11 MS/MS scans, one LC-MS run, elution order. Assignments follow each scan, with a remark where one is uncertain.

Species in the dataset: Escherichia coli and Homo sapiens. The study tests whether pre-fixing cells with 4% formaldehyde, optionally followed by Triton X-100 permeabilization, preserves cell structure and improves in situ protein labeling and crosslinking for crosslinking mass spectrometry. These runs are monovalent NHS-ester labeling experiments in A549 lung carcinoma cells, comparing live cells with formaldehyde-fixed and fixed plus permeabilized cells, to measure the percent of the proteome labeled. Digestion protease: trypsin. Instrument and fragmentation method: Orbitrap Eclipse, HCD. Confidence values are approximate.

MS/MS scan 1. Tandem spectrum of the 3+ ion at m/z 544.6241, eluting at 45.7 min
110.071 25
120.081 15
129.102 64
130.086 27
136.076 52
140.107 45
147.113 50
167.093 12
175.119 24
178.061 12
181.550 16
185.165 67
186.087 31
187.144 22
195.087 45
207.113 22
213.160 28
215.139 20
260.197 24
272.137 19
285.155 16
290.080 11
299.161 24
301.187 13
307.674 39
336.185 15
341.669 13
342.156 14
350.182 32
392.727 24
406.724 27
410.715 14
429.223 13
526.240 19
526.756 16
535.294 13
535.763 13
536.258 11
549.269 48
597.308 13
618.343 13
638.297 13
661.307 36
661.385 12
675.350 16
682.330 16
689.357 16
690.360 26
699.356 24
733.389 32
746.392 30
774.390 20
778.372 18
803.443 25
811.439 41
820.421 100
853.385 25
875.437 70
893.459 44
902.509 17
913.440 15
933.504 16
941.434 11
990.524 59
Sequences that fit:
#1 KYHNVGLSK[+56.0262]C[+57.0215]EIK [probable]
Source protein: Heterogeneous nuclear ribonucleoprotein D0 (HNRNPD, Q14103); Taxon: Homo sapiens
What each peak is: y6 = 820.421, y1-H2O = 129.102, y8 = 990.524, imm(Y) = 136.076, y1 = 147.113, y4 = 549.269, y5 = 733.389, b6++ = 350.182, b7++ = 406.724, y1-NH3 = 130.086, imm(H) = 110.071, y2 = 260.197, b6 = 699.356, b4++ = 272.137, b4-NH3 = 526.240, y7 = 933.504, b6-NH3 = 682.330, y6++ = 410.715, b6-NH3++ = 341.669, b3 = 429.223

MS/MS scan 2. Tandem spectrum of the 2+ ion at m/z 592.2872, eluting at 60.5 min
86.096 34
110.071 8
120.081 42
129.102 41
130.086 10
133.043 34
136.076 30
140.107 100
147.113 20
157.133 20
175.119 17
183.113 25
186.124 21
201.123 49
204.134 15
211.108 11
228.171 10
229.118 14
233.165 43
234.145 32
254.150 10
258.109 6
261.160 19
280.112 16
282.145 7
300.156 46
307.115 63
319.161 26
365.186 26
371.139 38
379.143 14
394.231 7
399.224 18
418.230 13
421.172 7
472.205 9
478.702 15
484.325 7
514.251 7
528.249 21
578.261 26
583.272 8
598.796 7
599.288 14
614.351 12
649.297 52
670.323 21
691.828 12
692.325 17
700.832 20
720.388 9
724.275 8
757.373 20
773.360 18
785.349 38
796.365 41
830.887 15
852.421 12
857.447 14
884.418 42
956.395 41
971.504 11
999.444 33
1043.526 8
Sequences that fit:
#1 K[+56.0262]DVDAAYMSK [probable]
Source protein: Keratin, type II cytoskeletal 7 (KRT7, P08729); Taxon: Homo sapiens
What each peak is: b2 = 300.156, y8 = 884.418, y1-H2O = 129.102, y7 = 785.349, y9 = 999.444, y2 = 234.145, imm(Y) = 136.076, y3 = 365.186, y4 = 528.249, y6 = 670.323, a1 = 157.133, y1 = 147.113, b3 = 399.224, y5 = 599.288, y1-NH3 = 130.086, internal DAAY = 421.172, b4 = 514.251, b2-H2O = 282.145, internal DAA = 258.109

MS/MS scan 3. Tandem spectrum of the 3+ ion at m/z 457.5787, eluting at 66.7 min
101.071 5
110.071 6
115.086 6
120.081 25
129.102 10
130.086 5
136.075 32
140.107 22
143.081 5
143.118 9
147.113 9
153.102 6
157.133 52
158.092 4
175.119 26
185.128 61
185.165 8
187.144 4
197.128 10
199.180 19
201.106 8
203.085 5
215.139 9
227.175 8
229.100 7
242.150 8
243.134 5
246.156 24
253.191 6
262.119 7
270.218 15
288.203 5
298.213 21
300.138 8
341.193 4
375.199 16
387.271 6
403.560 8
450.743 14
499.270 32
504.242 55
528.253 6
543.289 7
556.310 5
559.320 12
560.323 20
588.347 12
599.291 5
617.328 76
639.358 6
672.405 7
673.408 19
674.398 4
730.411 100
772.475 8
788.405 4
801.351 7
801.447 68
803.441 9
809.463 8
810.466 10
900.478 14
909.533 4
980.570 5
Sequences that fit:
#1 YPMAVGLNK[+56.0262]GHK [uncertain]
What each peak is: imm(Y) = 136.075, y1-H2O = 129.102, y1 = 147.113, y7 = 809.463, imm(H) = 110.071, y5 = 639.358, y1-NH3 = 130.086, y3 = 341.193

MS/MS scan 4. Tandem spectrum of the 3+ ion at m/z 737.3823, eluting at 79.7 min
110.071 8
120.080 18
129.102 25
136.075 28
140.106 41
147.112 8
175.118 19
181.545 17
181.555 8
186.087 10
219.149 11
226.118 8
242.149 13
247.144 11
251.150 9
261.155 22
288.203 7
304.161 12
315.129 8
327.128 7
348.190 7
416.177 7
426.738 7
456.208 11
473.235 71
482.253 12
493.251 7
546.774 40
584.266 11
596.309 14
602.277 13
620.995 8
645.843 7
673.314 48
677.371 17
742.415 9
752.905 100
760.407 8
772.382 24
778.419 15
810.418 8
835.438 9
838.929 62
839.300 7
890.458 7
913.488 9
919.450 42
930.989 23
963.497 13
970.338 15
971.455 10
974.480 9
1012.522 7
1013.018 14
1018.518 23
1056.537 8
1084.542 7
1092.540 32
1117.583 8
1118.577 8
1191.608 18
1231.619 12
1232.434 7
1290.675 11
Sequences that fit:
#1 LHNQK[+56.0262]TGQEVVFVAEPDNK picked at isotope +1 [probable]
Source protein: Dolichyl-diphosphooligosaccharide--protein glycosyltransferase subunit 2 (RPN2, P04844); Taxon: Homo sapiens
What each peak is: y4 = 473.235, y6 = 673.314, y8 = 919.450, b9++ = 546.774, b9 = 1092.540, y1-H2O = 129.102, y7 = 772.382, y9 = 1018.518, y2 = 261.155, imm(F) = 120.080, b10 = 1191.608, b5 = 677.371, b6 = 778.419, b10++ = 596.309, y5 = 602.277, b8 = 963.497, b8++ = 482.253, y5-H2O = 584.266, internal VF = 247.144, b11 = 1290.675, y4-NH3 = 456.208, internal VF-CO = 219.149, internal GQ = 186.087, b7 = 835.438, b2 = 251.150, imm(H) = 110.071, y10 isotope = 1118.577, internal GQE = 315.129, y10 = 1117.583, y1 = 147.112, b6-H2O = 760.407, b4 = 493.251, b11++ = 645.843, internal TGQE = 416.177, internal PDN = 327.128

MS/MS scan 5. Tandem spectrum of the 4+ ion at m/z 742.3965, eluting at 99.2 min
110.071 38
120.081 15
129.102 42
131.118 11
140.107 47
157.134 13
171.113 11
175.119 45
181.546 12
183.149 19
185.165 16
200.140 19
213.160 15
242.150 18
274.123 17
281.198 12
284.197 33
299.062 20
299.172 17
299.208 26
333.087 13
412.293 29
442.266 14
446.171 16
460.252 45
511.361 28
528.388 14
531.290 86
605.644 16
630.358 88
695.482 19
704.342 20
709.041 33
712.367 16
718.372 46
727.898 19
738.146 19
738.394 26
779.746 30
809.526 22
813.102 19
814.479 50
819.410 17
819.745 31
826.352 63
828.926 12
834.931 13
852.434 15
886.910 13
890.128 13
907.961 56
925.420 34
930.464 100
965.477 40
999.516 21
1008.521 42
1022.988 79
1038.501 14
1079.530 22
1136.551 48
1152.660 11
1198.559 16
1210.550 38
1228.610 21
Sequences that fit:
#1 KAVIVK[+56.0262]NIDDGTSDRPYSHALVAGIDR [probable]
Source protein: Large ribosomal subunit protein eL27 (RPL27, P61353); Taxon: Homo sapiens
What each peak is: y6 = 630.358, y5 = 531.290, y19++ = 1022.988, y17++ = 907.961, y8 = 814.479, y21++ = 1136.551, b19+++ = 718.372, y4 = 460.252, y1 = 175.119, b18++ = 1008.521, y18++ = 965.477, imm(H) = 110.071, internal VK[+56.0262] = 284.197, y22+++ isotope = 819.745, b21+++ = 779.746, b4 = 412.293, b5 = 511.361, b3 = 299.208, prec-NH3++++ isotope = 738.394, y20++ = 1079.530, b7 = 809.526, b18-H2O++ = 999.516, y22++ = 1228.610, y13++ = 727.898, b6 = 695.482, prec-NH3++++ = 738.146, b2 = 200.140, internal AGI = 242.150, y22+++ = 819.410, internal K[+56.0262]N = 299.172, y17+++ = 605.644, internal VI-CO = 185.165, y23+++ = 852.434, internal VI = 213.160, y24+++ = 890.128, b3-H2O = 281.198, y15++ = 828.926, b10 = 1152.660, internal AV = 171.113

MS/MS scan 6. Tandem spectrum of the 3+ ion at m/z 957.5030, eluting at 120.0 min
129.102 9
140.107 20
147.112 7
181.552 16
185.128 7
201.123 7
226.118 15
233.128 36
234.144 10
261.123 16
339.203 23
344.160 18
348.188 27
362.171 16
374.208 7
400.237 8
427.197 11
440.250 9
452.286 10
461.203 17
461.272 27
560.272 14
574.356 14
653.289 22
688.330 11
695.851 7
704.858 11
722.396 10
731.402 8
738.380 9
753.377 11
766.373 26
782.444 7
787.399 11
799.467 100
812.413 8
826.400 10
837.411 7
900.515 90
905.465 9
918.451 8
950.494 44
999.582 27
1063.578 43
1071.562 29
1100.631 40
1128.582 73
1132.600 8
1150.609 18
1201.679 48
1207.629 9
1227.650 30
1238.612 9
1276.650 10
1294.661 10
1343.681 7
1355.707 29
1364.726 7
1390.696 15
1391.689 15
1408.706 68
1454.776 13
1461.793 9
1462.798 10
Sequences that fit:
#1 IAESNHIK[+58.0055]LSGSNPYTTVTPQIINSK [uncertain]
What each peak is: y7 = 799.467, y8 = 900.515, y11 = 1201.679, y10 = 1100.631, y3 = 348.188, y9 = 999.582, y4 = 461.272, internal PQI = 339.203, internal PYT-H2O = 344.160, internal PYT = 362.171, b13-H2O = 1391.689, y5 = 574.356, y13-H2O++ = 722.396, y2 = 234.144, internal PQII = 452.286, b15-H2O++ = 826.400, y13 isotope = 1462.798, y1-H2O = 129.102, y13 = 1461.793, internal TPQI = 440.250, y7++ = 400.237, y13++ = 731.402, b2 = 185.128, y1 = 147.112, y24++ = 1343.681, y7-NH3 = 782.444

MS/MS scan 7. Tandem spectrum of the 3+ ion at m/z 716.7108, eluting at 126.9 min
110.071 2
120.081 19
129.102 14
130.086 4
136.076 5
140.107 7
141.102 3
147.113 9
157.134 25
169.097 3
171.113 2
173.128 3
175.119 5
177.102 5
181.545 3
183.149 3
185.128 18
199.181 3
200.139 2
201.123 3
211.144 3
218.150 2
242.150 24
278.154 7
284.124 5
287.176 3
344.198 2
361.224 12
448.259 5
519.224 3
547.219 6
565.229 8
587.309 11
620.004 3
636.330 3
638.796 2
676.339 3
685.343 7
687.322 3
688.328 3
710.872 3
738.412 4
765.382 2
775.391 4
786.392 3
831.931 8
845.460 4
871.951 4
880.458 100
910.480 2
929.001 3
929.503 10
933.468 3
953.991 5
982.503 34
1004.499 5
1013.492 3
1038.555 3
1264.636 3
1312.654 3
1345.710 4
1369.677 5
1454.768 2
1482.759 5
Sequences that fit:
#1 ALGFPLERPK[+56.0262]SMSTEGLMK [favoured]
What each peak is: y15++ = 880.458, y17++ = 982.503, a2 = 157.134, b3 = 242.150, imm(F) = 120.081, b2 = 185.128, y1-H2O = 129.102, y1 = 147.113, y14++ = 831.931, y2 = 278.154, y4 = 448.259, y16++ = 953.991, y1-NH3 = 130.086, y13++ = 775.391, y15-NH3++ = 871.951, y12++ = 710.872, internal PL-CO = 183.149, internal PL = 211.144, y11 = 1264.636, y16+++ = 636.330, y7 = 765.382, internal LG = 171.113

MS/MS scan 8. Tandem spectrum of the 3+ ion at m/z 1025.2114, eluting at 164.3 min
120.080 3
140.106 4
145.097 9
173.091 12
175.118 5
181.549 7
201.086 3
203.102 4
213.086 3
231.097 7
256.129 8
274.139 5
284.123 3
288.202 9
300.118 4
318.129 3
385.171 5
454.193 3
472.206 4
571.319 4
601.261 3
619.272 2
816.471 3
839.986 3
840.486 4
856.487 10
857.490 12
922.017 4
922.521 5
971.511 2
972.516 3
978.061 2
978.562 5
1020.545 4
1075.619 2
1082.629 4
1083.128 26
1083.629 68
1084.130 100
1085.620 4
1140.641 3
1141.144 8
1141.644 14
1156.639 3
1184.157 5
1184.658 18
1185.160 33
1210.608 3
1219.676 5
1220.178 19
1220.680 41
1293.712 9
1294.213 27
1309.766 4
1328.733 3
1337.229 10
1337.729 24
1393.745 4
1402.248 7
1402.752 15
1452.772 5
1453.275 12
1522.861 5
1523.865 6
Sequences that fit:
#1 TATESFASDPILYRPVAVALDTK[+56.0262]GPEIR [outside chance]
What each peak is: b2 = 173.091, y7 = 856.487, a2 = 145.097, y2 = 288.202, b3-H2O = 256.129, b3 = 274.139, b4-H2O = 385.171, y1 = 175.118, b5-H2O = 472.206, y19++ = 1082.629, y5 = 571.319, imm(F) = 120.080, b6-H2O = 619.272, y8 = 971.511

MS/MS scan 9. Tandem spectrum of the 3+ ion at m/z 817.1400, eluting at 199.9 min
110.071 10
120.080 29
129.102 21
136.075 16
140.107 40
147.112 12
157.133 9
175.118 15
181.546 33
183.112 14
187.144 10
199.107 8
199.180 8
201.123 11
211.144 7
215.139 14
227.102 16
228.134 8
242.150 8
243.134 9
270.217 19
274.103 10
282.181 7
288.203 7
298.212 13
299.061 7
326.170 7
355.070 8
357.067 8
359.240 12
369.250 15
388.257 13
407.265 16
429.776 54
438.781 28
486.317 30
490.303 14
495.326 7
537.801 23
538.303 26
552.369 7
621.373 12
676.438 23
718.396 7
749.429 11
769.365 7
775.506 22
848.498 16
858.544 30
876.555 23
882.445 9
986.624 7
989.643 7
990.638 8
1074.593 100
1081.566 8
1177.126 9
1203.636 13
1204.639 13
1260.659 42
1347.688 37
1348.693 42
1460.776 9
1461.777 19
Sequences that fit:
#1 K[+56.0262]LAPPLVTLLSGEPEVQYVALR [favoured]
#2 [+56.0262]-KLAPPLVTLLSGEPEVQYVALR [outside chance]
Source protein: AP-2 complex subunit beta (AP2B1, P63010); Taxon: Homo sapiens
What each peak is under the best match: y9 = 1074.593, b8-H2O++ = 429.776, y12 isotope = 1348.693, y11 = 1260.659, y12 = 1347.688, b8-H2O = 858.544, b9-H2O++ = 486.317, b8++ = 438.781, y9++ isotope = 538.303, y9++ = 537.801, b6 = 676.438, b8 = 876.555, b7 = 775.506, a2 = 270.217, internal EP = 227.102, internal PPLV = 407.265, imm(Y) = 136.075, y7 = 848.498, y1 = 175.118, b3 = 369.250, internal TL = 215.139, internal VT-H2O = 183.112, b2 = 298.212, b7++ = 388.257, y10 isotope = 1204.639, y10 = 1203.636, y5 = 621.373, y3 = 359.240, internal VT = 201.123, y6 = 749.429, internal TL-CO = 187.144, internal SGE = 274.103, y13 = 1460.776, a1 = 157.133, internal VQ = 228.134, b9 isotope = 990.638, internal EP-CO = 199.107, internal PL = 211.144, internal PEV = 326.170, b9 = 989.643, b5++ = 282.181, y2 = 288.203, b9++ = 495.326

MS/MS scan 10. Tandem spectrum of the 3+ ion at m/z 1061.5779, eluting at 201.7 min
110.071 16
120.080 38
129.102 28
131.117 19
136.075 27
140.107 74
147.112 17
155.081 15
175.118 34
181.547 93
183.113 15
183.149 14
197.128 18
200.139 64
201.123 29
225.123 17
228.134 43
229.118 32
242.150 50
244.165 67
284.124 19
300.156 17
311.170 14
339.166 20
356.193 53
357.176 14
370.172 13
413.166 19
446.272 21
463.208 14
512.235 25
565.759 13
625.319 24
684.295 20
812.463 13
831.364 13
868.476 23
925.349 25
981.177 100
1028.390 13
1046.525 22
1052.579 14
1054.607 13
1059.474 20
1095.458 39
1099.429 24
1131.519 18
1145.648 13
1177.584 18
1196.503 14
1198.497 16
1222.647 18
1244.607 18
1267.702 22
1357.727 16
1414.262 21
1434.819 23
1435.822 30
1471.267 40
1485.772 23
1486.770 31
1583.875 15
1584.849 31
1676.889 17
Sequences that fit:
#1 NLQLDYVDLYLIHFPVSVK[+56.0262]PGEEVIPK picked at isotope +1 [uncertain]
What each peak is: y2 = 244.165, a2 = 200.139, b3 = 356.193, b2 = 228.134, imm(F) = 120.080, y13 isotope = 1435.822, y1-H2O = 129.102, imm(Y) = 136.075, internal PGEEV = 512.235, internal PGEEVI = 625.319, y8 = 868.476, y13 = 1434.819, b3-NH3 = 339.166, internal PGEE = 413.166, internal PGE = 284.124, y1 = 147.112, imm(H) = 110.071, internal QLD = 357.176

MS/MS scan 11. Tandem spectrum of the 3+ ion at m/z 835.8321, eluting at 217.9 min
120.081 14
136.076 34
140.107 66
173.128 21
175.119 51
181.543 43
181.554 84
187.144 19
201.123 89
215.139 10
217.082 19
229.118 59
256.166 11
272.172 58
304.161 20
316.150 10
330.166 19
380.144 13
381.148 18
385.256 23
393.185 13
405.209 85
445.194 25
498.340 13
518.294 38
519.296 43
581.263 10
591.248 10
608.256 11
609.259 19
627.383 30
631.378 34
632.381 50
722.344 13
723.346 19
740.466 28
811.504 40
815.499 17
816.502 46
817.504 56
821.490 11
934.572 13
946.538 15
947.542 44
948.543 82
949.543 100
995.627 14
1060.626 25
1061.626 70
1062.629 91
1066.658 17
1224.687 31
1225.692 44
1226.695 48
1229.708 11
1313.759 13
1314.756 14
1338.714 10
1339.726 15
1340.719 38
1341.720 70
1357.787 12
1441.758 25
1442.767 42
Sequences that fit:
#1 TIPGK[+56.0262]QQLLIGAYAK[+56.0262]ALEIIPR [probable]
Source protein: T-complex protein 1 subunit eta (CCT7, Q99832); Taxon: Homo sapiens
What each peak is: y2 = 272.172, y1 = 175.119, y7 = 811.504, imm(Y) = 136.076, y5 = 627.383, y6 = 740.466, y18-NH3++ = 1060.626, y3 = 385.256, a2 = 187.144, y9 = 1066.658, y8 = 995.627, y4 = 498.340, y12 = 1357.787, b2 = 215.139